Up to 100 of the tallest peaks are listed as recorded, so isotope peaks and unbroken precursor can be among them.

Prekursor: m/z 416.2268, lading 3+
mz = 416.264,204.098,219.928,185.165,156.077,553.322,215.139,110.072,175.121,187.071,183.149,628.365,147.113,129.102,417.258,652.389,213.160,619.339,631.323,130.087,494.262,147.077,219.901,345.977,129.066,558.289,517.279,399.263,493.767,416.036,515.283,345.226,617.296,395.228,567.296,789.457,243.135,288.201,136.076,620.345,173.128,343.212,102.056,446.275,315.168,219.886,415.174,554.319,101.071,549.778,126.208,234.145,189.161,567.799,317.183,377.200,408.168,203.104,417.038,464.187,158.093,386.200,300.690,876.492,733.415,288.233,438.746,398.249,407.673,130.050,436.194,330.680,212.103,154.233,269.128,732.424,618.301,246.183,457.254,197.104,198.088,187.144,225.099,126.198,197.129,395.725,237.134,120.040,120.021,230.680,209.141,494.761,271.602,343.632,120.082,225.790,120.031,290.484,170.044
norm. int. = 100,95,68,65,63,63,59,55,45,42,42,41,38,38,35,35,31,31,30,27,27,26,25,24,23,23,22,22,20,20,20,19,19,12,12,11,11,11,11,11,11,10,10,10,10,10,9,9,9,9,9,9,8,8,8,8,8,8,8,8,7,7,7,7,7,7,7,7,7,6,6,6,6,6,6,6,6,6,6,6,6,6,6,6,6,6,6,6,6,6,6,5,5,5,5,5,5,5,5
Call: LEQSHVHQLR [confident, 99%]
Molecular formula: C53H87N19O16
Precursor error: +0.6 ppm
Protein: Carboxypeptidase D (svr, P42787)
Location: 181-190
Neutral mass: 1245.659 Da
Residues whose order the peaks leave open: H7-Q8
Matched peaks: 101.071 (Imm-Q), 102.056 (Imm-E), 110.072 (Imm-H), 158.093 (y1-NH3), 175.121 (y1), 215.139 (a2), 243.135 (b2), 288.201 (y2), 395.228 (y6^2), 395.725 (y6^2 isotope), 438.746 (y7^2), 493.767 (y8-H2O^2), 494.262 (y8-NH3^2), 494.761 (y8-NH3^2 isotope), 553.322 (y4), 558.289 (y9-H2O^2), 567.296 (y9^2), 567.799 (y9^2 isotope), 652.389 (y5), 789.457 (y6), 876.492 (y7)

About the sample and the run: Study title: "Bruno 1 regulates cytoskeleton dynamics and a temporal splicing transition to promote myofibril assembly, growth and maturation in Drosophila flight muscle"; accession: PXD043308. The origin of the sample is Drosophila melanogaster. Conditions of this sample: material: flight muscle. enzyme=trypsin. The peptide ions were fragmented by HCD; the mass spectrometer was Q Exactive HF.